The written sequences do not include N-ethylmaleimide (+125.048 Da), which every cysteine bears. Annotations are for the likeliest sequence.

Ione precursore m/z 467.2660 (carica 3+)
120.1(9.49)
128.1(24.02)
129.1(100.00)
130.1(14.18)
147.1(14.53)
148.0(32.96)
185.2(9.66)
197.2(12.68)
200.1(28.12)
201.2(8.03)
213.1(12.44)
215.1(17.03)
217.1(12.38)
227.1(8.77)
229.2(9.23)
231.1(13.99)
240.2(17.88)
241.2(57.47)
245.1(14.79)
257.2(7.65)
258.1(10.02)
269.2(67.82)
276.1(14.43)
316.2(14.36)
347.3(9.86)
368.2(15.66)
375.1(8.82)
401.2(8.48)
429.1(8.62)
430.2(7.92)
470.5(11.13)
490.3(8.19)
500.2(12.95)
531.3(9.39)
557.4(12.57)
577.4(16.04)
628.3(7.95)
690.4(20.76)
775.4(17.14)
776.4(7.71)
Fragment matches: {"269.2": "b(2)", "241.2": "a(2)", "148.0": "y(1)", "775.4": "y(7)", "368.2": "b(3)", "276.1": "y(2)", "557.4": "y(10)-18^2", "258.1": "y(2)-18", "120.1": "immonium F", "531.3": "y(5)", "776.4": "y(7)+i", "257.2": "y(5)-18^2"}
Peptide candidates: {"[Delta:H(2)C(2)]-IEVEKPFAIAKE": "fairly confident, 85%"}
Mods: an acetaldehyde adduct on the N-terminus
Mass error: +0.2 ppm
Cleavages seen: 6 of 11
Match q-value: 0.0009
Observed mass: 1398.776 Da
Residues the ladder does not order: I1-E2, E4-K5, P6-F7, A8-A10

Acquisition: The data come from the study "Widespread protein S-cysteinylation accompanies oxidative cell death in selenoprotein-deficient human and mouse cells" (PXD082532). Species in the dataset: Homo sapiens and Mus musculus. Sample conditions: extract: in-gel tryptic digest. The enzyme used for digestion was trypsin. MS2 spectra: HCD, acquired on Orbitrap Fusion Lumos. MS2 resolution: low (0.5 m/z tolerance).